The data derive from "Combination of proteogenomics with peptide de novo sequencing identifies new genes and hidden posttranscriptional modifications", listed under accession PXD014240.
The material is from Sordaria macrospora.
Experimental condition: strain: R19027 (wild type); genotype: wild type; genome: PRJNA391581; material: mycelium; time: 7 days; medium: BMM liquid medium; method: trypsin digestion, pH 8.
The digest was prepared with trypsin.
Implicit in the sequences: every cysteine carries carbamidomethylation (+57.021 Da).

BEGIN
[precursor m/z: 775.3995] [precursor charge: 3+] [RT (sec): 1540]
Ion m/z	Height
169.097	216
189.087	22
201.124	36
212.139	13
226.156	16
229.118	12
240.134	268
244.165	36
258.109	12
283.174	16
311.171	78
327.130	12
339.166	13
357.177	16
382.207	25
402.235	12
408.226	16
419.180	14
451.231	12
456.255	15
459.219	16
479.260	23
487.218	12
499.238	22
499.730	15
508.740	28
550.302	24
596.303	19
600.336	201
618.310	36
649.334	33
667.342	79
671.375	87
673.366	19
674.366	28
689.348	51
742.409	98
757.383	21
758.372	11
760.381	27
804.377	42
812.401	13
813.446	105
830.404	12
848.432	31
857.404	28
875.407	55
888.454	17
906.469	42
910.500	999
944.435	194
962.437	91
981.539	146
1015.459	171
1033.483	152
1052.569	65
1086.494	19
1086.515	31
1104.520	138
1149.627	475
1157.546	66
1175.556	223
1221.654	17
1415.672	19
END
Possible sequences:
1. TSETKAADASAAAPAAPAAAPTSAPK | high, 99%
Molecular formula: C98H162N28O37 | Monoisotopic mass: 2323.1656 Da | Mass error: +4.8 ppm | Explained intensity: 86% | Cleavages seen: 19 of 25 | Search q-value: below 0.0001 | From protein: Histone H1 (SMACR_05926, A0A8S8ZTV5) | Protein positions: 6-31 | Taxon: Sordaria macrospora | Observed mass: 2323.177 Da | Residues whose order the peaks leave open: T1-S2, E3-T4, K5-A6, P21-T22, S23-A24, P25-K26
Fragment ions: 910.500 = y10 | 1149.627 = y13 | 240.134 = int. AAP | 1175.556 = b13 | 169.097 = int. AP | 600.336 = y6 | 944.435 = b10-18 | 1015.459 = b11-18 | 1033.483 = b11 | 981.539 = y11 | 1104.520 = b12 | 813.446 = y9 | 742.409 = y8 | 962.437 = b10 | 671.375 = y7 | 311.171 = int. AAAP | 1157.546 = b13-18 | 1052.569 = y12 | 875.407 = b9 | 689.348 = b7 | 804.377 = b8 | 618.310 = b6 | 244.165 = y2 | 1086.515 = b12-18 | 857.404 = b9-18 | 479.260 = int. PAAPAA | 189.087 = b2 | 673.366 = y16-17^2+ | 357.177 = int. APTS | 226.156 = y2-18 | 408.226 = int. PAAPA | 419.180 = b4 | 402.235 = y4 | 258.109 = int. AAD